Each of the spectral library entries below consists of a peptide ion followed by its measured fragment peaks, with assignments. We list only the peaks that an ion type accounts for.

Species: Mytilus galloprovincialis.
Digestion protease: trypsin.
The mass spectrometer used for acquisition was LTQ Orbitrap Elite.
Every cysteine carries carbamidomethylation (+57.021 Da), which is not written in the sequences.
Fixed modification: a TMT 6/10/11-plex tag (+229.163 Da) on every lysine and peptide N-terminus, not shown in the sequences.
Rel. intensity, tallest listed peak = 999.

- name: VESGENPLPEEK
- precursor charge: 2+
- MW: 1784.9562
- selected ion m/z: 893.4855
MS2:
230.170: 999 "intact tag"
301.244: 290 "a1"
329.239: 264 "b1"
376.276: 223 "y1"
430.285: 77 "a2"
458.280: 308 "b2"
505.318: 210 "y2"
519.287: 67 "y7-H2O²⁺"
545.312: 105 "b3"
602.333: 137 "b4"
634.356: 60 "y3"
703.382: 226 "a5"
731.368: 118 "b5"
731.419: 861 "y4"
817.427: 124 "a6"
844.494: 72 "y5"
845.419: 625 "b6"
941.551: 266 "y6"
942.480: 154 "b7"
1027.559: 76 "a8"
1055.546: 134 "b8"
Confidence: 0.99

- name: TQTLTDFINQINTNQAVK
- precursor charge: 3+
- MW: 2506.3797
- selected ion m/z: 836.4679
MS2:
120.081: 332 "imm(F)"
230.170: 274 "intact tag"
243.110: 84 "int NQ"
331.219: 50 "b1"
376.275: 309 "y1"
459.277: 113 "b2"
475.344: 173 "y2"
546.381: 197 "y3"
560.324: 238 "b3"
673.408: 177 "b4"
774.454: 133 "b5"
788.479: 70 "y5"
889.480: 999 "b6"
1003.572: 145 "y7"
1008.559: 91 "a7"
1036.551: 487 "b7"
1149.625: 74 "b8"
1263.681: 79 "b9"
Confidence: 0.99

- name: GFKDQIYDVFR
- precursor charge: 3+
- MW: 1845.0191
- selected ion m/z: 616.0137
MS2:
120.081: 485 "imm(F)"
136.075: 172 "imm(Y)"
158.092: 151 "y1-NH3"
175.119: 725 "y1"
230.170: 598 "intact tag"
287.191: 131 "b1"
305.161: 278 "y2-NH3"
322.186: 115 "y2"
421.255: 999 "y3"
699.347: 153 "y5"
812.424: 81 "y6"
906.551: 328 "b4"
923.458: 112 "y7-NH3"
940.484: 439 "y7"
1034.599: 369 "b5"
1055.514: 149 "y8"
1425.776: 332 "b8"
Confidence: 0.99

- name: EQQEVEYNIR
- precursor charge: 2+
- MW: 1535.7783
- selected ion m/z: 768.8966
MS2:
136.075: 345 "imm(Y)"
175.119: 999 "y1"
230.170: 971 "intact tag"
359.208: 445 "b1"
487.273: 271 "b2"
565.309: 380 "y4"
615.328: 430 "b3"
716.374: 250 "a4"
744.371: 960 "b4"
793.417: 310 "y6"
843.439: 453 "b5"
972.480: 869 "b6"
1050.512: 337 "y8"
1249.576: 719 "b8"
Confidence: 0.99